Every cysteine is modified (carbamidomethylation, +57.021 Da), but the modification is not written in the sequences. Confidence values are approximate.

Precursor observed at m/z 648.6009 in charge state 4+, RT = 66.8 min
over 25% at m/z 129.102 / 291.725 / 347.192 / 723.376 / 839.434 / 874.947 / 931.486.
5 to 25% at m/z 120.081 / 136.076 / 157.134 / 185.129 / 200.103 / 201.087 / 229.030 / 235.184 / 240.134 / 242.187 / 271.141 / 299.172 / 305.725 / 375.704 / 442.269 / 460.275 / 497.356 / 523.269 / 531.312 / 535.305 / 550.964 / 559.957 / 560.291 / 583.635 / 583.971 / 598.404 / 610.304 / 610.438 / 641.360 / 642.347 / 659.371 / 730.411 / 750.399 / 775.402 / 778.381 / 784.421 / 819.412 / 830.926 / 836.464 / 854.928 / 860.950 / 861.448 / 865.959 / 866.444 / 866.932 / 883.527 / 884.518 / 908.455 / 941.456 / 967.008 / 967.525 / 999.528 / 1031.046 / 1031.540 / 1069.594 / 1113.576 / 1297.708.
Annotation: {"y3 +KEA": 347.19, "y4 +I": 460.28, "y5 +A": 531.31, "y6 +Q": 659.37, "y7 +A": 730.41, "y15^2": 819.41, "y16^2 +A": 854.93, "b4": 497.36, "b5 +I": 610.44, "b5^2": 305.73, "b8 +TGD": 883.53, "b8^2": 442.27, "b10 +AD": 1069.59, "b10^2": 535.31, "b12 +ID": 1297.71, "b14^2 +HD": 775.40, "b15^2 +Q": 839.43, "b15^3": 559.96, "b16^2 +A": 874.95, "b16^3": 583.64, "b17^2 +L": 931.49, "b18^2 +A": 967.01, "b19^2 +Q": 1031.05, "y2-H2O": 201.09, "y6-H2O": 641.36, "y6-NH3": 642.35, "b15-NH3^2": 830.93, "b16-H2O^2": 865.96, "b16-NH3^2": 866.44, "int. AL-CO": 157.13, "int. AL": 185.13, "int. QA": 200.10, "int. IK": 242.19, "int. AQA": 271.14, "b15^3+i": 560.29, "b16^3+i": 583.97, "b19^2+i": 1031.54}
Candidate: KRIVITGDADIDHDQALAQAIKEA, 0.99
Precursor error: +1.2 ppm | Explained intensity: 58% | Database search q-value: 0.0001 | Residues the ladder does not order: K1-V4, T6-D8, I11-D12, H13-D14, K22-A24

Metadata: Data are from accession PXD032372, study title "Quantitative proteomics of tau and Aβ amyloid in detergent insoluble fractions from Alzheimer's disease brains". Sampled organism(s): Homo sapiens. 1% sarkosyl extraction of frontal cortex, 100,000g pellet, trypsin or Lys-N digestion, stable isotope labelled standards, label-free LC-MS/MS on Orbitrap. Conditions of this sample: material: frontal cortex; clinical group: Alzheimer's disease. Cleavage enzyme: Lys-N. The measurements used Orbitrap Eclipse as the mass spectrometer and HCD for fragmentation.